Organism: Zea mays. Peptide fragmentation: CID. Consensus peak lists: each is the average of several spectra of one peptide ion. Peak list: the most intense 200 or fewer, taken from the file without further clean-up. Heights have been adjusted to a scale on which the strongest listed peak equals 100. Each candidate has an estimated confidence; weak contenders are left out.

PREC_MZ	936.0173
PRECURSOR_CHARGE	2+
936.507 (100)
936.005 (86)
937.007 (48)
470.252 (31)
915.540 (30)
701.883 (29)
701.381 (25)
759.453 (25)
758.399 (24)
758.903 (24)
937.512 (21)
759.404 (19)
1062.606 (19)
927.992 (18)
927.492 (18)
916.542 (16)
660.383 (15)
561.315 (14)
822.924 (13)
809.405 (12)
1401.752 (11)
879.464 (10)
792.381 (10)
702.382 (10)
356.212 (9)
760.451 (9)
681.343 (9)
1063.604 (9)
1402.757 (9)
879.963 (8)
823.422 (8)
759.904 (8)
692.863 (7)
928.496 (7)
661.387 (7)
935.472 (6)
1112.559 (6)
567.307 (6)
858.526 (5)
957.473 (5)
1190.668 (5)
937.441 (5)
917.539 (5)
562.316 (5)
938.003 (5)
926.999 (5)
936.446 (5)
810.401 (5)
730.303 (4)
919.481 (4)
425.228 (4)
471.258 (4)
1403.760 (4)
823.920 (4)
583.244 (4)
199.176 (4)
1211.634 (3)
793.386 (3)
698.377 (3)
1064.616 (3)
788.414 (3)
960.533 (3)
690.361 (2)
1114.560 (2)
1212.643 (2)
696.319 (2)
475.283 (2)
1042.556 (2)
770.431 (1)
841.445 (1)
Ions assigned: 561.315 y5, 660.383 y6, 759.453 y7, 858.526 y8, 915.540 y9, 1062.606 y10, 1190.668 y11, 1401.752 y13, 701.381 y13^2+, 758.399 y14^2+, 822.924 y15^2+, 879.464 y16^2+, 356.212 b3, 470.252 b4, 567.307 b5, 681.343 b6, 809.405 b7, 1112.559 b10, 1211.634 b11, 692.863 y13-NH3^2+, 792.381 b7-NH3, 199.176 a2, 926.999 prec-H2O^2+, 927.492 prec-NH3^2+, 936.005 prec^2+, 471.258 b4 M+1, 562.316 y5 M+1, 661.387 y6 M+1, 701.883 y13^2+ M+1, 702.382 y13^2+ M+2, 758.903 y14^2+ M+1, 759.404 y14^2+ M+2, 759.904 y14^2+ M+3, 760.451 y7 M+1, 793.386 b7-NH3 M+1, 810.401 b7 M+1, 823.422 y15^2+ M+1, 823.920 y15^2+ M+2, 879.963 y16^2+ M+1, 916.542 y9 M+1, 917.539 y9 M+2, 927.992 prec-NH3^2+ M+1, 928.496 prec-NH3^2+ M+2, 936.507 prec^2+ M+1, 937.007 prec^2+ M+2, 937.512 prec^2+ M+3, 1063.604 y10 M+1, 1064.616 y10 M+2, 1212.643 b11 M+1, 1402.757 y13 M+1, 1403.760 y13 M+2
Rank 1: ILENPNQFGVVVSDVLK - 0.99
PTMs: none | Formula: C85H139N21O26 | Intensity explained: 92% | Residues the ladder does not order: S13-K17